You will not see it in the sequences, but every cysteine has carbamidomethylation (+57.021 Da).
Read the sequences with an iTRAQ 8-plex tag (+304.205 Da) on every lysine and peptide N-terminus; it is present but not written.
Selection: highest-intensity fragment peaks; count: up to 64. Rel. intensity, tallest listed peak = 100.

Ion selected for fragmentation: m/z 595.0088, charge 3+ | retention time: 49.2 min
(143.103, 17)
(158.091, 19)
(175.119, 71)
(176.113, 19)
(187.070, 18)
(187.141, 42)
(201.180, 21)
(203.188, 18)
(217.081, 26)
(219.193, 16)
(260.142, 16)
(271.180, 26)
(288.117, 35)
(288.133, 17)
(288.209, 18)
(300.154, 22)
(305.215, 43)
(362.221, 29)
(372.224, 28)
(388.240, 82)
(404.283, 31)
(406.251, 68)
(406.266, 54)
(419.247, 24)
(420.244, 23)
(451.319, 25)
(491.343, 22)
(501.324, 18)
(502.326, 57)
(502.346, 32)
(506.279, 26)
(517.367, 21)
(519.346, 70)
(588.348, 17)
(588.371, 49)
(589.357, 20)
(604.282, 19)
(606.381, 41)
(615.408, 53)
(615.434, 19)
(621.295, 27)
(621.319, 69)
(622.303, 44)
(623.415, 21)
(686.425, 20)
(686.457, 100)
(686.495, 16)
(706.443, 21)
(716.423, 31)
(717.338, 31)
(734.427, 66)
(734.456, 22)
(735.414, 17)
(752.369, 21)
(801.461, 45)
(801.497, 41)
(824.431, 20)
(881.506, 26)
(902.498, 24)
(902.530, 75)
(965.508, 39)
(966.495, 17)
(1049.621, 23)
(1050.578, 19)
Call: TLSQFTDALITIR
Posterior probability: 99%
Other contenders: -
Modifications: only the fixed ones
Elemental formula: C73[13C]7H135N20[15N]O24
Mass error: -8.3 ppm
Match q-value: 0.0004
From protein: Protein-serine/threonine kinase (PDK2, A0ABI7Z097)
Taxon: Felis catus
Precursor neutral mass: 1782.005 Da
Peak labels: y6 (686.457), y8 (902.530), y1 (175.119), b2 (519.346), b4 (734.427), y4 (502.326), b1 (406.266), y5 (615.408), b3-H2O (588.371), tag ion (305.215), y7 (801.497), b3 (606.381), b6-NH3 (965.508), int. TDA (288.117), b4-H2O (716.423), y3-NH3 (372.224), int. TD (217.081), y2-NH3 (271.180), b5 (881.506), int. DAL (300.154), a2 (491.343), a4 (706.443), y1-NH3 (158.091), y2 (288.209), b2-H2O (501.324), int. DA (187.070)

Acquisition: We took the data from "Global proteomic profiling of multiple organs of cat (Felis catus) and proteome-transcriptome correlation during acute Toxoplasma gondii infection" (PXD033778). The biological source of the sample is Felis catus. Conditions of this sample: time: 7 days post-infection. Enzyme: trypsin. Acquisition instrument: TripleTOF 5600.